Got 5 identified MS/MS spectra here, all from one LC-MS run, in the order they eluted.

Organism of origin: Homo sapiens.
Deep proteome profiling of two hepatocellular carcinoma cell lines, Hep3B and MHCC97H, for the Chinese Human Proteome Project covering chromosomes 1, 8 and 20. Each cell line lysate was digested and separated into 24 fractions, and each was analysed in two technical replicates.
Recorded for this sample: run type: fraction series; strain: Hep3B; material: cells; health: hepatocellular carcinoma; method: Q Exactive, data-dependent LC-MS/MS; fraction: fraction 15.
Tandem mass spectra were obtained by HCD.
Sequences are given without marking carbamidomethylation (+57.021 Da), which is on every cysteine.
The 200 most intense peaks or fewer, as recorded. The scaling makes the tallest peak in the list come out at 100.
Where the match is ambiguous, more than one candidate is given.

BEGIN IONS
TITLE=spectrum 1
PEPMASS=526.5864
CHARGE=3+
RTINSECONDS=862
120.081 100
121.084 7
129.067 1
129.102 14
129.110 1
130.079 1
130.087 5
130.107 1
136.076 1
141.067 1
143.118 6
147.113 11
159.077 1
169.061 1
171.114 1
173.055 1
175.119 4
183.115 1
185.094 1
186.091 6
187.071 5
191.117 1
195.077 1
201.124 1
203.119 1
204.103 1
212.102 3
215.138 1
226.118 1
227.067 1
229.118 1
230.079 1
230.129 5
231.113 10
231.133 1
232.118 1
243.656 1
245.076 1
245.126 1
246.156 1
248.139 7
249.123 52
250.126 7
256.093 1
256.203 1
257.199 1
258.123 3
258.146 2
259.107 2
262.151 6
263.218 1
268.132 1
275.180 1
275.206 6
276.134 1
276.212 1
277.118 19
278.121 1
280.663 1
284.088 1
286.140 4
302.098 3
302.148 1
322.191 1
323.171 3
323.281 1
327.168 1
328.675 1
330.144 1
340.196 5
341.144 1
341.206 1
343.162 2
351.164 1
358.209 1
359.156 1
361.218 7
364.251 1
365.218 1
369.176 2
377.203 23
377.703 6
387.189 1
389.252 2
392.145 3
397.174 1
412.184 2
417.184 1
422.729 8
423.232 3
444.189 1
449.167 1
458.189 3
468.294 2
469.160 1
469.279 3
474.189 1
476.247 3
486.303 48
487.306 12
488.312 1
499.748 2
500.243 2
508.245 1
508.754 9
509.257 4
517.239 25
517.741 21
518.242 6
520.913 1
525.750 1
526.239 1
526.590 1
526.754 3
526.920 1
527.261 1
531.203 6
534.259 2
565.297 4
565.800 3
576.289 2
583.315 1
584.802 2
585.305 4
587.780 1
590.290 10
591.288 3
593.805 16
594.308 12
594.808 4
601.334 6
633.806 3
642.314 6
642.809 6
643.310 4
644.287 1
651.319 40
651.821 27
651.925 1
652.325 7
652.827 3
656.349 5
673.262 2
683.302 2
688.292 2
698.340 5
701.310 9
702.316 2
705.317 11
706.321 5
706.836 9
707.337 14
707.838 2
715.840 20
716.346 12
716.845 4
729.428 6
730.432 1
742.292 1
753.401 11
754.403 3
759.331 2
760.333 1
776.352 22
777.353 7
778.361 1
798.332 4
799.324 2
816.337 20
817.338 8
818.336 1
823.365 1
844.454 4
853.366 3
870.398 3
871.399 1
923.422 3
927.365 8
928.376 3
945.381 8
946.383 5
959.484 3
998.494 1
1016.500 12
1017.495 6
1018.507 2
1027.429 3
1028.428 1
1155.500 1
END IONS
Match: FEDGLGDDKDPNKK
Probability correct: 99%
Bonds covered: 13 of 13
Source protein: Spermatid perinuclear RNA-binding protein (STRBP, Q96SI9)
Neutral mass: 1576.737 Da
Annotation: y1+ = 147.113, y2+ = 275.206, y3+ = 389.252, y4+ = 486.303, y4++ = 243.656, y5+ = 601.334, y6+ = 729.428, y6++ = 365.218, y7+ = 844.454, y7++ = 422.729, y8+ = 959.484, y9+ = 1016.500, y9++ = 508.754, y10++ = 565.297, y11++ = 593.805, y12++ = 651.319, y13++ = 715.840, b2+ = 277.118, b3+ = 392.145, b4+ = 449.167, y1-H2O+ = 129.102, y1-NH3+ = 130.087, y2-H2O+ = 257.199, y4-H2O+ = 468.294, y4-NH3+ = 469.279, y5-H2O+ = 583.315, y9-H2O+ = 998.494, y9-H2O++ = 499.748, y9-NH3++ = 500.243, y11-H2O++ = 584.802, y12-H2O++ = 642.314, y12-NH3++ = 642.809, y13-H2O++ = 706.836, y13-NH3++ = 707.337, b2-H2O+ = 259.107, a2+ = 249.123, p-NH3+++ = 520.913, p+++ = 526.590, int(GL-CO) = 143.118, int(GL) = 171.114, int(DG) = 173.055, int(PN) = 212.102, int(ED-H2O) = 227.067, int(ED) = 245.076, int(EDG-H2O) = 284.088, int(DGL) = 286.140, int(EDG) = 302.098, int(PNK) = 340.196, int(DGLG) = 343.162, int(DDK) = 359.156, immonium F = 120.081, immonium F isotope = 121.084, a2+ isotope = 250.126, y2+ isotope = 276.212, b2+ isotope = 278.121, y7++ isotope = 423.232, y4+ isotope = 487.306, y4+ 2nd isotope = 488.312, y9++ isotope = 509.257, p+++ isotope = 526.920, y10++ isotope = 565.800, y11++ isotope = 594.308, y11++ 2nd isotope = 594.808, y12-NH3++ isotope = 643.310, y12++ isotope = 651.821, y12++ 2nd isotope = 652.325, y12++ 3rd isotope = 652.827, y13-NH3++ isotope = 707.838, y13++ isotope = 716.346, y13++ 2nd isotope = 716.845, y6+ isotope = 730.432, y9+ isotope = 1017.495, y9+ 2nd isotope = 1018.507

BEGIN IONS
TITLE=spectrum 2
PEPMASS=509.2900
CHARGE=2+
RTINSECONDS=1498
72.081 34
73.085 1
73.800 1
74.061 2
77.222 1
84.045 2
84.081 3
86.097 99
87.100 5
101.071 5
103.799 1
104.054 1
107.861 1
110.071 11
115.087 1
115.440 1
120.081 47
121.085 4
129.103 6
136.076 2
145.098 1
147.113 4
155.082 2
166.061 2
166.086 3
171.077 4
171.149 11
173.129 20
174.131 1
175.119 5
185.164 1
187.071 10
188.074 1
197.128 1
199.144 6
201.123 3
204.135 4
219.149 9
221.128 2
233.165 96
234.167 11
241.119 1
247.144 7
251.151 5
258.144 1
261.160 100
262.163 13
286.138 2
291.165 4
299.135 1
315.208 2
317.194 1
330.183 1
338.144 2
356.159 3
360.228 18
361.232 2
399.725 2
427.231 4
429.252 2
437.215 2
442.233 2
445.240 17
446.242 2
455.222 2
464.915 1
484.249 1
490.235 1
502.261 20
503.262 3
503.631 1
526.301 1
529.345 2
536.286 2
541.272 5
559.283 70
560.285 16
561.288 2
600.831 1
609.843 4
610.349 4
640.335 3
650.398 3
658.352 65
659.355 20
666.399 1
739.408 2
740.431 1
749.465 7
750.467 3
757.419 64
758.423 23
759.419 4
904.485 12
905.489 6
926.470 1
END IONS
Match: IFVVGGPGSGK
Probability correct: 99%
Bonds covered: 9 of 10
Source protein: Adenylate kinase isoenzyme 1 (AK1, P00568)
Neutral mass: 1016.565 Da
Annotation: y1+ = 147.113, y2+ = 204.135, y3+ = 291.165, y5+ = 445.240, y6+ = 502.261, y7+ = 559.283, y8+ = 658.352, y9+ = 757.419, y10+ = 904.485, b2+ = 261.160, b3+ = 360.228, y1-H2O+ = 129.103, y5-H2O+ = 427.231, y6-H2O+ = 484.249, y7-H2O+ = 541.272, y8-H2O+ = 640.335, y9-H2O+ = 739.408, a2+ = 233.165, int(GP) = 155.082, int(VV-CO) = 171.149, int(VV) = 199.144, int(FV-CO) = 219.149, int(FV) = 247.144, int(GPGS) = 299.135, immonium V = 72.081, immonium K-NH3 = 84.081, immonium L/I = 86.097, immonium F = 120.081, immonium V isotope = 73.085, immonium L/I isotope = 87.100, immonium F isotope = 121.085, a2+ isotope = 234.167, b2+ isotope = 262.163, b3+ isotope = 361.232, y5+ isotope = 446.242, y6+ isotope = 503.262, y7+ isotope = 560.285, y7+ 2nd isotope = 561.288, y8+ isotope = 659.355, y9+ isotope = 758.423, y9+ 2nd isotope = 759.419, y10+ isotope = 905.489

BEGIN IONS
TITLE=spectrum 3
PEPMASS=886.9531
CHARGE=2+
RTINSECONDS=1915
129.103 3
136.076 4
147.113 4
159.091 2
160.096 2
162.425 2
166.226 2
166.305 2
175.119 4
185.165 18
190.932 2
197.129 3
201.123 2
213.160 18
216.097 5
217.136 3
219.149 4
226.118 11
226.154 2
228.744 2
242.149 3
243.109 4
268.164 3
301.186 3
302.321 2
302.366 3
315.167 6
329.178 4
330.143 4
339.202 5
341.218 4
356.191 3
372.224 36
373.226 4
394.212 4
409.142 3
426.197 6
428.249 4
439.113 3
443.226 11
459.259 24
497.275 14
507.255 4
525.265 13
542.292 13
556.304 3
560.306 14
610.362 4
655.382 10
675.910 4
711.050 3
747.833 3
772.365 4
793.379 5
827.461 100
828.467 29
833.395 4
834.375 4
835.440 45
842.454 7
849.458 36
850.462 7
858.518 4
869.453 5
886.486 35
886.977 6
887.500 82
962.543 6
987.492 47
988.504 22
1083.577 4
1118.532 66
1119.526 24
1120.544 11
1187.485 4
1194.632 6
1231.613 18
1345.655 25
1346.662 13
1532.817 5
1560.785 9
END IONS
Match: VLSGANIMCPGLTSPGAK
Probability correct: 99%
Bonds covered: 10 of 17
Neutral mass: 1771.892 Da
Annotation: y1+ = 147.113, y4+ = 372.224, y5+ = 459.259, y6+ = 560.306, y9+ = 827.461, y10+ = 987.492, y11+ = 1118.532, y12+ = 1231.613, y13+ = 1345.655, b2+ = 213.160, b5+ = 428.249, b6+ = 542.292, b7+ = 655.382, y1-H2O+ = 129.103, y2-NH3+ = 201.123, y16-NH3++ = 772.365, b4-H2O+ = 339.202, b6-NH3+ = 525.265, a2+ = 185.165, int(SGA) = 216.097, int(PGA) = 226.118, int(GAN) = 243.109, int(PGL) = 268.164, int(SGAN) = 330.143, int(GANI) = 356.191, y4+ isotope = 373.226, y9+ isotope = 828.467, y10+ isotope = 988.504, y11+ isotope = 1119.526, y13+ isotope = 1346.662

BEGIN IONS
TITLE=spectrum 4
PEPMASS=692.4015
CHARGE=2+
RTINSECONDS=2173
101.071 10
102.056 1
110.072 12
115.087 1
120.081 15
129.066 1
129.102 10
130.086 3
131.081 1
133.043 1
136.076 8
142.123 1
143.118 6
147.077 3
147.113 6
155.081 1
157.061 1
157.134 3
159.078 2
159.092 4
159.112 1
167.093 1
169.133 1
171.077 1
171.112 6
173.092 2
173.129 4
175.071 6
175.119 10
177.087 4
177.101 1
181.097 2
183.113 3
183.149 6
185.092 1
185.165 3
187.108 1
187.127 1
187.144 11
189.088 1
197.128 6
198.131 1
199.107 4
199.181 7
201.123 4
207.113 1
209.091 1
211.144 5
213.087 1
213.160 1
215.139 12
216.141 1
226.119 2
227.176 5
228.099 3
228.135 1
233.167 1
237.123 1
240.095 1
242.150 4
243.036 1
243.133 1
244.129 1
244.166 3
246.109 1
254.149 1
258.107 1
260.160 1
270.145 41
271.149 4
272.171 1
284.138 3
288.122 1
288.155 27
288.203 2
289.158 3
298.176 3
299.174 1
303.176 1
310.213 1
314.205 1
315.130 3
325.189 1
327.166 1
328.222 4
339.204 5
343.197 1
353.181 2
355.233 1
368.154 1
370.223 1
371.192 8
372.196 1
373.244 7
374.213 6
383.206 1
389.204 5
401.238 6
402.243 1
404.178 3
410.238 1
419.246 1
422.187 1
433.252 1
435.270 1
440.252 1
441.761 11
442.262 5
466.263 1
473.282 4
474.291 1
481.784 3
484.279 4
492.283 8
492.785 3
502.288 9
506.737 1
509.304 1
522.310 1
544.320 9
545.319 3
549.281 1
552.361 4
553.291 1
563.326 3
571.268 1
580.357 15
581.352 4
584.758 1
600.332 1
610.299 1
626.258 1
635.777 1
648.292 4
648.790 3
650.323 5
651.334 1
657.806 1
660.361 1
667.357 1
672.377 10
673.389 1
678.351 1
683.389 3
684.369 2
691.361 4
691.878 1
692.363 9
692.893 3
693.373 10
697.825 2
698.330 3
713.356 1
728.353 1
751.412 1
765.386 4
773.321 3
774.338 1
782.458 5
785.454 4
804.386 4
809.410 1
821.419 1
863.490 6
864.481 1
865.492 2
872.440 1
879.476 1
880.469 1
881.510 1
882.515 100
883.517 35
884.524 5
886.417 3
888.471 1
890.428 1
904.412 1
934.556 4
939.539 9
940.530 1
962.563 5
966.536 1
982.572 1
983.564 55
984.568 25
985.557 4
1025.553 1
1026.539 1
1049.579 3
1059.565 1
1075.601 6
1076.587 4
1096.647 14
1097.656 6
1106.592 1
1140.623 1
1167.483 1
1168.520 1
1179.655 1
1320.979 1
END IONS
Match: SSLITPLQAVAQR
Probability correct: 99%
Bonds covered: 10 of 12
Source protein: DNA-dependent protein kinase catalytic subunit (PRKDC, P78527)
Neutral mass: 1382.788 Da
Annotation: y1+ = 175.119, y2+ = 303.176, y3+ = 374.213, y4+ = 473.282, y5+ = 544.320, y6+ = 672.377, y8+ = 882.515, y8++ = 441.761, y9+ = 983.564, y9++ = 492.283, y10+ = 1096.647, b2+ = 175.071, b3+ = 288.155, b4+ = 401.238, b5+ = 502.288, y8-NH3+ = 865.492, y8-NH3++ = 433.252, y9-NH3+ = 966.536, b2-H2O+ = 157.061, b3-H2O+ = 270.145, b5-H2O+ = 484.279, a2+ = 147.077, a3+ = 260.160, a4+ = 373.244, a5+ = 474.291, p-H2O++ = 683.389, int(AV-CO) = 143.118, int(AV) = 171.112, int(SL-CO) = 173.129, int(TP-H2O) = 181.097, int(SL-H2O) = 183.113, int(PL-CO) = 183.149, int(IT-CO) = 187.144, int(IT-H2O) = 197.128, int(TP) = 199.107, int(LI-CO) = 199.181, int(SL) = 201.123, int(PL) = 211.144, int(IT) = 215.139, int(LI) = 227.176, int(LQ) = 242.150, int(LIT-H2O) = 310.213, int(SLI) = 314.205, int(LIT) = 328.222, int(PLQ) = 339.204, int(PLQA) = 410.238, int(TPLQ) = 440.252, int(PLQAV) = 509.304, immonium Q = 101.071, int(IT-H2O) isotope = 198.131, int(IT) isotope = 216.141, b3-H2O+ isotope = 271.149, b3+ isotope = 289.158, b4+ isotope = 402.243, y8++ isotope = 442.262, y9++ isotope = 492.785, y5+ isotope = 545.319, y8+ isotope = 883.517, y8+ 2nd isotope = 884.524, y9+ isotope = 984.568, y10+ isotope = 1097.656

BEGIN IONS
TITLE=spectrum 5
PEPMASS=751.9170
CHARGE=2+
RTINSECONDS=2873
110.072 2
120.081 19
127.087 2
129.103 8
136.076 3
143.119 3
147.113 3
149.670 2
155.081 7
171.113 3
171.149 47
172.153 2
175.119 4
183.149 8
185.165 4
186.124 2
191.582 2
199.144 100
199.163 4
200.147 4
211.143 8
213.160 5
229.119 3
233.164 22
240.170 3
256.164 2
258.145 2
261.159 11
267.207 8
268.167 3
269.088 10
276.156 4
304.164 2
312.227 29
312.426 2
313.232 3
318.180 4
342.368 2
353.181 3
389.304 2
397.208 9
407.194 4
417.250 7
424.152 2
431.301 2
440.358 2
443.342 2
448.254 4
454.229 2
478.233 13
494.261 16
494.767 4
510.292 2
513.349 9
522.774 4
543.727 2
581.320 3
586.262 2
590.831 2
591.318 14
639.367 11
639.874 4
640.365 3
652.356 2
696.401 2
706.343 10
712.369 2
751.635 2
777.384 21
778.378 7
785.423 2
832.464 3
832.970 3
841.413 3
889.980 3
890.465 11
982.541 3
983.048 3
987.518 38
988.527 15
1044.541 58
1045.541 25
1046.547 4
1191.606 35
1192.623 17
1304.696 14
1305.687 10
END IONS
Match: VVLFGPIADIAMEK
Probability correct: 99%
Bonds covered: 12 of 13
Source protein: Tight junction protein 2 (TJP2, Q9UDY2)
Neutral mass: 1501.819 Da
Annotation: y1+ = 147.113, y2+ = 276.156, y3+ = 407.194, y4+ = 478.233, y5+ = 591.318, y6+ = 706.343, y7+ = 777.384, y8+ = 890.465, y9+ = 987.518, y9++ = 494.261, y10+ = 1044.541, y10++ = 522.774, y11+ = 1191.606, y12+ = 1304.696, b2+ = 199.144, b3+ = 312.227, y1-H2O+ = 129.103, y2-H2O+ = 258.145, a2+ = 171.149, int(GP-CO) = 127.087, int(GP) = 155.081, int(PI-CO) = 183.149, int(VL-CO) = 185.165, int(PI) = 211.143, int(VL) = 213.160, int(DI) = 229.119, int(LF-CO) = 233.164, int(LF) = 261.159, int(GPI) = 268.167, int(LFG) = 318.180, int(PIAD) = 397.208, int(VLFG) = 417.250, int(PIADI) = 510.292, immonium F = 120.081, a2+ isotope = 172.153, b2+ isotope = 200.147, b3+ isotope = 313.232, y9++ isotope = 494.767, y9+ isotope = 988.527, y10+ isotope = 1045.541, y10+ 2nd isotope = 1046.547